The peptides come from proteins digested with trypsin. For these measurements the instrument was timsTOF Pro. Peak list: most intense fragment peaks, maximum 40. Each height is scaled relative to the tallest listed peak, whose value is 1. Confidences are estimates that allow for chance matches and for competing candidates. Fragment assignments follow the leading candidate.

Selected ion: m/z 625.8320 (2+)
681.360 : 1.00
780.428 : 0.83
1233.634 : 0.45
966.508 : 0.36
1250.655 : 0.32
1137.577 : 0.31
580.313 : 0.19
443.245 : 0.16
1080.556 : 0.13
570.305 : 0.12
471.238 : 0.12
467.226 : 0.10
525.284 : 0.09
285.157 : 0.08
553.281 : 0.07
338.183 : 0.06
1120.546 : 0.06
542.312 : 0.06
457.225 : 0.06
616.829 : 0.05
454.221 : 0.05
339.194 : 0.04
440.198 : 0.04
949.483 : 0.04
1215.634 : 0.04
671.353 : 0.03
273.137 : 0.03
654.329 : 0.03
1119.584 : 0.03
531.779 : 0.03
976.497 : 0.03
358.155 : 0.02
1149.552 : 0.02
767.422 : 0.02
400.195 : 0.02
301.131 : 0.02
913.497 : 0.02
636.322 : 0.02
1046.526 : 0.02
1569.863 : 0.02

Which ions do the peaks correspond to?
338.183 = y(2) +YR, 467.226 = y(3) +E, 580.313 = y(4) +L, 681.360 = y(5) +T, 780.428 = y(6) +V, 966.508 = y(7) +W, 1080.556 = y(8) +N, 1137.577 = y(9) +G, 285.157 = b(3) +IGN, 471.238 = b(4) +W, 570.305 = b(5) +V, 671.353 = b(6) +T, 949.483 = y(7)-NH3, 531.779 = y(8)-H2O²⁺, 1120.546 = y(9)-NH3, 553.281 = b(5)-NH3, 654.329 = b(6)-NH3, 443.245 = a(4), 542.312 = a(5), 616.829 = precursor-H2O²⁺, 1250.655 = precursor, 273.137 = internal NW-CO, 301.131 = internal NW, 358.155 = internal GNW, 457.225 = internal GNWV

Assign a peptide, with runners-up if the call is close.
IGNWVTLEYR
Confidence: 99%

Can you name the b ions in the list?
b3, b4, b5 and b6.